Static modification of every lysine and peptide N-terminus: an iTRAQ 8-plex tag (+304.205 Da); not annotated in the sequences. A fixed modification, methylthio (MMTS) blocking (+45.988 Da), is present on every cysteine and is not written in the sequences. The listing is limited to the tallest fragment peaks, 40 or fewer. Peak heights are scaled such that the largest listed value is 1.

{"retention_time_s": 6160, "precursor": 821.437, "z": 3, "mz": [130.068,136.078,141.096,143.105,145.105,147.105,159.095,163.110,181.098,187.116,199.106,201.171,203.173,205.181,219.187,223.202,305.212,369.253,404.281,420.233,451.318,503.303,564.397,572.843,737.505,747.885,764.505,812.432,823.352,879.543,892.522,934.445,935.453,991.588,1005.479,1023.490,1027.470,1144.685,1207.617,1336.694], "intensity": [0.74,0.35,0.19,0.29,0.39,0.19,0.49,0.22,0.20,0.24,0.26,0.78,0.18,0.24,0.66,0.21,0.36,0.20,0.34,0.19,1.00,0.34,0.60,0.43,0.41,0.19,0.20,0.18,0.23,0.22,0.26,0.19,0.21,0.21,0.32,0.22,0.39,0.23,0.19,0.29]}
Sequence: DSSDNLSLAGDGFDTVIK
Certainty: 90%
Molecular formula: C92[13C]14H172N26[15N]2O38 | Theoretical neutral mass: 2461.2798 Da
What each peak is:
ion	m/z
y1+	451.318
y2+	564.397
y4+	764.505
y5+	879.543
b1+	420.233
b7+	1023.490
b9+	1207.617
b7-H2O+	1005.479
intact tag	305.212

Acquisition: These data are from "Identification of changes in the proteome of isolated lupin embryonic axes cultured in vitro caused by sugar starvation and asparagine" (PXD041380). The study's record names Lupinus albus and Lupinus mutabilis. Experimental condition: material: embryonic axes; time: 96 h in vitro culture; medium: Heller medium. Peptides were produced with trypsin as the protease. Tandem mass spectra were obtained on Q Exactive.